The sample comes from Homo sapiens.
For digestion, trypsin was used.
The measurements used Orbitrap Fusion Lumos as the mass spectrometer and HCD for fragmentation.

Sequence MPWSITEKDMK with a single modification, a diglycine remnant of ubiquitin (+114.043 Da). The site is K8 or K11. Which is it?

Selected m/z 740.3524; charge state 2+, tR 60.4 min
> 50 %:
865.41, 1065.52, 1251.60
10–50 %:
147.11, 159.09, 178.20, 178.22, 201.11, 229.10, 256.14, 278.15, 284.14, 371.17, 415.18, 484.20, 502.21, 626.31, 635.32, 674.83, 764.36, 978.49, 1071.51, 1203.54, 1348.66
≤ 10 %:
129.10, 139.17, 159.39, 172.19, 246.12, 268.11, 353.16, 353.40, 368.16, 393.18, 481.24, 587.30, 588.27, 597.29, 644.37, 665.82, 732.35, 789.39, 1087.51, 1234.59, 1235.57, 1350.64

The peptide is MPWSITEK(+114.04)DMK, with the modification on K8. Localization to K8 is in line with y1 at 147.11, y2 at 278.15 and y3 at 393.18; localization to K11 is not.

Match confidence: high
Explained peaks: 1065.52 is y8, 865.41 is y6, 1251.60 is y9, 674.83 is y10^2, 978.49 is y7, 159.09 is imm W, 201.11 is a2, 415.18 is b3, 284.14 is internal-PW, 278.15 is y2, 256.14 is internal-PW-CO, 1348.66 is y10, 635.32 is y4, 229.10 is b2, 371.17 is internal-PWS, 626.31 is y9^2, 147.11 is y1, 764.36 is y5, 502.21 is b4, 484.20 is b4-H2O, 1234.59 is y9-NH3, 597.29 is b5-H2O, 665.82 is y10-H2O^2, 481.24 is y7-NH3^2, 353.16 is internal-PWS-H2O, 393.18 is y3, 129.10 is y1-H2O